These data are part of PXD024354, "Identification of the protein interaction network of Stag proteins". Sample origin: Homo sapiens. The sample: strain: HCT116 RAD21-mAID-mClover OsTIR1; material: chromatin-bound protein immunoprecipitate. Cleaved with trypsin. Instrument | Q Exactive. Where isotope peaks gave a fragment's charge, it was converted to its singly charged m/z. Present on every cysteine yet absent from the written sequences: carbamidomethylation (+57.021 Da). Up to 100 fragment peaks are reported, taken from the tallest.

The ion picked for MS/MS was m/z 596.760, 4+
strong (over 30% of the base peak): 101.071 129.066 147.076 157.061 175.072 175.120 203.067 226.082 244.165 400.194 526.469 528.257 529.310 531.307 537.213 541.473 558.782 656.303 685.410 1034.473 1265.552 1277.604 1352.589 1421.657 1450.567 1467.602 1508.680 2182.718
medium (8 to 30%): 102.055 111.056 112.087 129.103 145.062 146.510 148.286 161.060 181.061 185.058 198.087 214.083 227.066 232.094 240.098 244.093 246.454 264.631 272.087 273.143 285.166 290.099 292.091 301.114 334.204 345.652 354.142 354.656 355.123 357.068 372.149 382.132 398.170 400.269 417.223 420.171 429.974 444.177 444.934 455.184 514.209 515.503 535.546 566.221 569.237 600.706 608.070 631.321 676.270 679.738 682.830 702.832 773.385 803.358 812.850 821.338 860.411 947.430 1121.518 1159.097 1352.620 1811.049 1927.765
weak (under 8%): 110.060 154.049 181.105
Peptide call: RQN(+0.98)QQSSSDSGSSSSSEDERPK [0.95]
PTMs: deamidation on N3 | Formula: C89H146N32O45 | Bond coverage: 16 of 21 | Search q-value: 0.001
Labelled peaks: y2 at 244.165, y3 at 400.269, y4 at 529.310, y6 at 773.385, y7 at 860.411, y8 at 947.430, y9 at 1034.473, y10 at 1121.518, y12 at 1265.552, y13 at 1352.589, y14 at 1467.602, y16 2+ at 821.338, b2 at 285.166, b3 at 400.194, b4 at 528.257, b4 2+ at 264.631, b5 at 656.303, y1-H2O at 129.103, y14-NH3 at 1450.567, int(SGS-H2O) at 214.083, int(SGS) at 232.094, int(SSD-H2O) at 272.087, int(SSD) at 290.099, int(QN(+0.98)Q) at 372.149, immonium Q at 101.071, immonium E at 102.055, immonium R-NH3 at 112.087